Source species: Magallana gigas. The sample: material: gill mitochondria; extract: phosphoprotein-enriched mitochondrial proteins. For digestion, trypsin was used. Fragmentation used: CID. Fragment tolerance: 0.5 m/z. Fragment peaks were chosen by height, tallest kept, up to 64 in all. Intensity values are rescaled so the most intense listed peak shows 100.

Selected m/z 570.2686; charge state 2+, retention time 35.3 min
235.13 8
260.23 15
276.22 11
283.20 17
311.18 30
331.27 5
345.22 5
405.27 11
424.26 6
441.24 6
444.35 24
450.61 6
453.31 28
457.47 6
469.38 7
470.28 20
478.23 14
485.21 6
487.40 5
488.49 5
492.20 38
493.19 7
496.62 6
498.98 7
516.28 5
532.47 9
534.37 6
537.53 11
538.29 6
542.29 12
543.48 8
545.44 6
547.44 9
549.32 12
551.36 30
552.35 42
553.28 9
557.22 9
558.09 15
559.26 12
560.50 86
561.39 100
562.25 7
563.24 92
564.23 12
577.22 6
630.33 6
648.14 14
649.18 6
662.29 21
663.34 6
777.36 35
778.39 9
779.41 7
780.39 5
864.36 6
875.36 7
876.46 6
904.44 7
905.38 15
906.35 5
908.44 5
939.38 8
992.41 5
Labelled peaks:
- y2 +TR, 276.22
- y3 +E, 405.27
- y4 +S, 492.20
- y5 +A, 563.24
- y6 +V, 662.29
- y7 +D, 777.36
- y8 +Q, 905.38
- y8++, 453.31
- y9 +S, 992.41
- b2 +FS, 235.13
- b4 +QD, 478.23
- b5 +V, 577.22
- b6 +A, 648.14
- b8 +SE, 864.36
- y8-H2O++, 444.35
- b3-H2O, 345.22
- b6-H2O, 630.33
- p-H2O++, 561.39
- y4 13C, 493.19
- y5 13C, 564.23
- b6 13C, 649.18
- y6 13C, 663.34
- y7 13C, 778.39
- y8 13C, 906.35
Top candidate: FSQDVASETR
Certainty: confident
Mods: none
Chemical formula: C47H74N14O19
Precursor error: -2.5 ppm
Explained intensity: 50%
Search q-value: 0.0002
Protein's organism: Magallana gigas
Residues the ladder does not order: T9-R10